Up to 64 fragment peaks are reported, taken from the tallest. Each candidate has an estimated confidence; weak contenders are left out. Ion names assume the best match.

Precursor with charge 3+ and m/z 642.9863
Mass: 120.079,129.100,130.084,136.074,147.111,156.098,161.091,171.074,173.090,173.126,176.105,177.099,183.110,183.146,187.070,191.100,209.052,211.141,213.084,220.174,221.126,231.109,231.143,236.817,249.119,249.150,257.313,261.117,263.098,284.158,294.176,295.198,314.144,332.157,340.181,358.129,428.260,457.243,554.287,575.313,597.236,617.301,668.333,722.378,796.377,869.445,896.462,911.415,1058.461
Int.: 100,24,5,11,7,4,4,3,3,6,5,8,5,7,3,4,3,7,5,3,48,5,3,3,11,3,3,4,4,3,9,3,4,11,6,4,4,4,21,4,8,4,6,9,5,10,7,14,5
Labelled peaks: {"immonium F": 120.079, "y1-H2O": 129.100, "y4": 554.287, "y7": 911.415, "immonium Y": 136.074, "b7": 869.445, "b6": 722.378, "y2": 294.176, "a2": 177.099, "y1": 147.111, "y5": 668.333, "y1-NH3": 130.084, "b5": 575.313, "int FD": 263.098, "b4-H2O": 428.260, "y3": 457.243, "int DQN": 358.129}
Sequence: GFKLEFFFDQNPYFK
How sure: very strong
Elemental formula: C97H127N19O23; Precursor mass error: +1.0 ppm; Matched intensity: 55%; Bonds covered: 9 of 14; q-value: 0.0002

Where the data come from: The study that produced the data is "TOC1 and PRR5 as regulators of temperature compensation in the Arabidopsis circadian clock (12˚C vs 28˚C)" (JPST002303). Sample origin: Arabidopsis thaliana. The enzyme used for digestion was trypsin. Peptides were fragmented with HCD and the spectra were recorded on Orbitrap Exploris 480.